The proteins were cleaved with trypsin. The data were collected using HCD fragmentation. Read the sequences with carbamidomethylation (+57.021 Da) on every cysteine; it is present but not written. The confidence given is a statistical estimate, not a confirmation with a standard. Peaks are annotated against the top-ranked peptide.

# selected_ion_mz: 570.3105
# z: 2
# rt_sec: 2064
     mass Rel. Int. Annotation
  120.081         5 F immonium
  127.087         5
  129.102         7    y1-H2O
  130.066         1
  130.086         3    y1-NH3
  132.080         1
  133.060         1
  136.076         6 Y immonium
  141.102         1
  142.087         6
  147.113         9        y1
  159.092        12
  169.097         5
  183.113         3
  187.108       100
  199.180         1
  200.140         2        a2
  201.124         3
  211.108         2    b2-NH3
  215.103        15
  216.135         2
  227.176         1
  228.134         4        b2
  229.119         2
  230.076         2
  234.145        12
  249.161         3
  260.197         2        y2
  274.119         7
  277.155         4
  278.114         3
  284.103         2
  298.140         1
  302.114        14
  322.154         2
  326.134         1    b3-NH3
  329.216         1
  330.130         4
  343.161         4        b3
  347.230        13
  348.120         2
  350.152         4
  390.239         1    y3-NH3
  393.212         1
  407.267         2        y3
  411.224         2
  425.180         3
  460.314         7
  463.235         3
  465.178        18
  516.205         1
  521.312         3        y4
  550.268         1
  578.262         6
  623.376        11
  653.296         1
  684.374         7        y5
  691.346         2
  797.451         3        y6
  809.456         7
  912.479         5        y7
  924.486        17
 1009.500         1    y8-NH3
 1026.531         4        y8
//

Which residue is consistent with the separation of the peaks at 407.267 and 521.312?
A gap of 114.045 fits asparagine (N), residue mass 114.043.

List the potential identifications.
LNDIYNFLK
Est. probability: 0.99

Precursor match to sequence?
Error in ppm: +3.7 (calculated m/z 570.3084).

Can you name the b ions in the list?
b2 and b3.